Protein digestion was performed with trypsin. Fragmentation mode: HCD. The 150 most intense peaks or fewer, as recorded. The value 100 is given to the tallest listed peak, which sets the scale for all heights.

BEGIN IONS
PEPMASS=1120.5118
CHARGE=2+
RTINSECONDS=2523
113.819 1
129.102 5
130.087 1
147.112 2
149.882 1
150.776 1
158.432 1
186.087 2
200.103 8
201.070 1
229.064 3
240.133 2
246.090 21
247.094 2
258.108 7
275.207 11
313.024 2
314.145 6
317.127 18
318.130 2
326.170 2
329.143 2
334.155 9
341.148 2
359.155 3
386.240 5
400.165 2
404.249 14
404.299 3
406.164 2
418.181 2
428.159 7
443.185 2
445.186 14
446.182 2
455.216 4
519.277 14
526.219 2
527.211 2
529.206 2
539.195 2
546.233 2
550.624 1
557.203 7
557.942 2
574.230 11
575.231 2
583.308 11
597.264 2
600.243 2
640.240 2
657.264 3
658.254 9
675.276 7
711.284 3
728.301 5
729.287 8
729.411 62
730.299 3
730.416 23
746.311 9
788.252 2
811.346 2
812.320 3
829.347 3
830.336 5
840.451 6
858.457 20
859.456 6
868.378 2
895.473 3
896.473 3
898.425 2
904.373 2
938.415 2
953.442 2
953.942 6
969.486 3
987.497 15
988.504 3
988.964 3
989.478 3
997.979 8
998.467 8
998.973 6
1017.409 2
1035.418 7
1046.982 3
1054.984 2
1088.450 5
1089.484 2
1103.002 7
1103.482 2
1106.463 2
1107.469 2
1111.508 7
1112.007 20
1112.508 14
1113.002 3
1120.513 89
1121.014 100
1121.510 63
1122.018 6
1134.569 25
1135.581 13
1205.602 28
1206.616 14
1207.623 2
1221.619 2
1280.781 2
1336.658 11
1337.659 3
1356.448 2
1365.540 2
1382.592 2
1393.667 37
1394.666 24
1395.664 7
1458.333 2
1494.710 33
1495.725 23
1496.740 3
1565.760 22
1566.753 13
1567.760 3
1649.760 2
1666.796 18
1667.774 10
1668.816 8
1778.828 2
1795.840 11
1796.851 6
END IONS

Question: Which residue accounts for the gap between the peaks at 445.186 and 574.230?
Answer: With a residue mass of 129.043, glutamate (E) matches the gap of 129.044.

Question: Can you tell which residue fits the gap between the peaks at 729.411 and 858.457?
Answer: Between the peaks lies a gap of 129.046, matching glutamate (E), for which the residue mass is 129.043.

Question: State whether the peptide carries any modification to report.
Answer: None.

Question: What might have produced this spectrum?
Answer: MNAQETATGMAFEEPIDEKK, probability 0.99

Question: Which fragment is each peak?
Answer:
m/z 129.102: y1-H2O+
m/z 130.087: y1-NH3+
m/z 147.112: y1+
m/z 186.087: int NA
m/z 200.103: int AQ
m/z 229.064: b2-NH3+
m/z 246.090: b2+
m/z 247.094: b2+ isotope
m/z 258.108: int QE
m/z 275.207: y2+
m/z 314.145: int NAQ
m/z 317.127: b3+
m/z 318.130: b3+ isotope
m/z 326.170: int PID
m/z 329.143: int AQE
m/z 359.155: int QET
m/z 386.240: y3-H2O+
m/z 404.249: y3+
m/z 428.159: b4-NH3+
m/z 443.185: int NAQE
m/z 445.186: b4+
m/z 455.216: int EPID
m/z 519.277: y4+
m/z 546.233: a5+
m/z 557.203: b5-NH3+
m/z 574.230: b5+
m/z 575.231: b5+ isotope
m/z 583.308: int PIDEK
m/z 657.264: b6-H2O+
m/z 658.254: b6-NH3+
m/z 675.276: b6+
m/z 728.301: b7-H2O+
m/z 729.287: b7-NH3+
m/z 729.411: y6+
m/z 730.416: y6+ isotope
m/z 746.311: b7+
m/z 829.347: b8-H2O+
m/z 830.336: b8-NH3+
m/z 840.451: y7-H2O+
m/z 858.457: y7+
m/z 859.456: y7+ isotope
m/z 898.425: y16++
m/z 904.373: b9+
m/z 953.442: y17-H2O++
m/z 953.942: y17-NH3++
m/z 969.486: y8-H2O+
m/z 987.497: y8+
m/z 988.504: y8+ isotope
m/z 988.964: y18-H2O++
m/z 997.979: y18++
m/z 1017.409: b10-H2O+
m/z 1035.418: b10+
m/z 1054.984: y19++
m/z 1088.450: b11-H2O+
m/z 1106.463: b11+
m/z 1107.469: b11+ isotope
m/z 1111.508: prec-H2O++
m/z 1112.007: prec-NH3++
m/z 1112.508: prec-NH3++ isotope
m/z 1113.002: prec-NH3++ 2nd isotope
m/z 1120.513: prec++
m/z 1121.014: prec++ isotope
m/z 1121.510: prec++ 2nd isotope
m/z 1122.018: prec++ 3rd isotope
m/z 1134.569: y9+
m/z 1135.581: y9+ isotope
m/z 1205.602: y10+
m/z 1336.658: y11+
m/z 1337.659: y11+ isotope
m/z 1365.540: b13-NH3+
m/z 1393.667: y12+
m/z 1394.666: y12+ isotope
m/z 1395.664: y12+ 2nd isotope
m/z 1494.710: y13+
m/z 1495.725: y13+ isotope
m/z 1496.740: y13+ 2nd isotope
m/z 1565.760: y14+
m/z 1566.753: y14+ isotope
m/z 1567.760: y14+ 2nd isotope
m/z 1649.760: y15-NH3+
m/z 1666.796: y15+
m/z 1778.828: y16-NH3+
m/z 1795.840: y16+
m/z 1796.851: y16+ isotope

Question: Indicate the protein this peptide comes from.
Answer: 17S U2 SnRNP complex component HTATSF1 (HTATSF1, O43719), residues 411 to 430.

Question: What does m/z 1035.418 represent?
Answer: m/z 1035.418 is identified as b10+, representing the first 10 residues (MNAQETATGM), charge 1+.

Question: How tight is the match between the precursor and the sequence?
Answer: The expected m/z is 1120.5141, making the error -2.1 ppm.

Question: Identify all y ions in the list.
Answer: y1, y2, y3, y4, y6, y7, y8, y9, y10, y11, y12, y13, y14, y15, y16, y18 and y19.